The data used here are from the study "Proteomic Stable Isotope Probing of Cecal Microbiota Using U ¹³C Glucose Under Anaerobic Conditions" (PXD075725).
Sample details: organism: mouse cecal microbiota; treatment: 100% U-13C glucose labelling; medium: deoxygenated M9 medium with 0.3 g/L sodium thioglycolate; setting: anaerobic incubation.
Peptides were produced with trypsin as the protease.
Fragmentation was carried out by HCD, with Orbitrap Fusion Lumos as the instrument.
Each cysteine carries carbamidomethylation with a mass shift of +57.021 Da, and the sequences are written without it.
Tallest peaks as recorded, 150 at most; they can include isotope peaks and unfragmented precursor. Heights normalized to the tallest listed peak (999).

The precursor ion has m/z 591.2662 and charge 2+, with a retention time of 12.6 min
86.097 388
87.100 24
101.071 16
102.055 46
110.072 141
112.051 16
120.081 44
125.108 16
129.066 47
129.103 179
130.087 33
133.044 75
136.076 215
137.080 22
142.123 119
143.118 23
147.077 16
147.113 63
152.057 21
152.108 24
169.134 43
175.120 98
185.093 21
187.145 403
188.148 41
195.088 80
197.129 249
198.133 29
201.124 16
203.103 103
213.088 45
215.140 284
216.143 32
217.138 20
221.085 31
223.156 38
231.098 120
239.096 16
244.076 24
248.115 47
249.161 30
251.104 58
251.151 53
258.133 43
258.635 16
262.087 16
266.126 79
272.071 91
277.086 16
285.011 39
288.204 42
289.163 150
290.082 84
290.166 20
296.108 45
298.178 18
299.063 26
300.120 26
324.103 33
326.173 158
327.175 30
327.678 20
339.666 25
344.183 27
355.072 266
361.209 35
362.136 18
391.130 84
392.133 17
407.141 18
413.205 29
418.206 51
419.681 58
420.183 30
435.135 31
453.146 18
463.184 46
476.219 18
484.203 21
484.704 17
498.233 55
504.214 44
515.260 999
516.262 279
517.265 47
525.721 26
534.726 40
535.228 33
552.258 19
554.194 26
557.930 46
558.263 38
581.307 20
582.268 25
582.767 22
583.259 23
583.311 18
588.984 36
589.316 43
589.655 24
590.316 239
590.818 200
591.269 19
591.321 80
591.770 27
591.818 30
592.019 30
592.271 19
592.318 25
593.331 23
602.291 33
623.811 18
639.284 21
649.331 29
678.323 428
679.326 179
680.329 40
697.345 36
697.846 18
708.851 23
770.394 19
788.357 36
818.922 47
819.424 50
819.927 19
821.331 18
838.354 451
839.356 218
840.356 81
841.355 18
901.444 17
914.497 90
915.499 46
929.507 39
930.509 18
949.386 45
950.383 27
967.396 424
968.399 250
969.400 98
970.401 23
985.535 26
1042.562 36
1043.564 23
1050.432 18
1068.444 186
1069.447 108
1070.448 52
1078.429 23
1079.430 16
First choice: ITECYPENR [99%]
Explained intensity: 68%
Cleavages seen: 8 of 8
Peaks accounted for: 175.120 [y1], 289.163 [y2], 418.206 [y3], 515.260 [y4], 258.133 [y4²⁺], 678.323 [y5], 339.666 [y5²⁺], 838.354 [y6], 419.681 [y6²⁺], 967.396 [y7], 484.203 [y7²⁺], 1068.444 [y8], 534.726 [y8²⁺], 215.140 [b2], 344.183 [b3], 504.214 [b4], 498.233 [y4-NH3], 821.331 [y6-NH3], 949.386 [y7-H2O], 1050.432 [y8-H2O], 525.721 [y8-H2O²⁺], 197.129 [b2-H2O], 326.173 [b3-H2O], 187.145 [a2], 476.219 [a4], 582.268 [precursor-H2O²⁺], 591.269 [precursor²⁺], 203.103 [int(TE-CO)], 213.088 [int(TE-H2O)], 231.098 [int(TE)], 262.087 [int(EC-CO)], 272.071 [int(EC-H2O)], 290.082 [int(EC)], 296.108 [int(CY-CO)], 324.103 [int(CY)], 391.130 [int(TEC)], 435.135 [int(ECY-H2O)], 453.146 [int(ECY)], 554.194 [int(TECY)], 86.097 [Imm-L/I], 102.055 [Imm-E], 133.044 [Imm-C(cam)], 136.076 [Imm-Y], 87.100 [Imm-L/I isotope], 137.080 [Imm-Y isotope], 188.148 [a2 isotope], 198.133 [b2-H2O isotope], 216.143 [b2 isotope], 258.635 [y4²⁺ isotope], 290.166 [y2 isotope], 327.175 [b3-H2O isotope], 392.133 [int(TEC) isotope], 420.183 [y6²⁺ isotope], 484.704 [y7²⁺ isotope], 516.262 [y4 isotope], 517.265 [y4 2nd isotope], 535.228 [y8²⁺ isotope], 582.767 [precursor-H2O²⁺ isotope], 591.770 [precursor²⁺ isotope], 592.271 [precursor²⁺ 2nd isotope], 679.326 [y5 isotope], 680.329 [y5 2nd isotope], 839.356 [y6 isotope], 840.356 [y6 2nd isotope], 841.355 [y6 3rd isotope], 950.383 [y7-H2O isotope], 968.399 [y7 isotope], 969.400 [y7 2nd isotope], 970.401 [y7 3rd isotope], 1069.447 [y8 isotope], 1070.448 [y8 2nd isotope]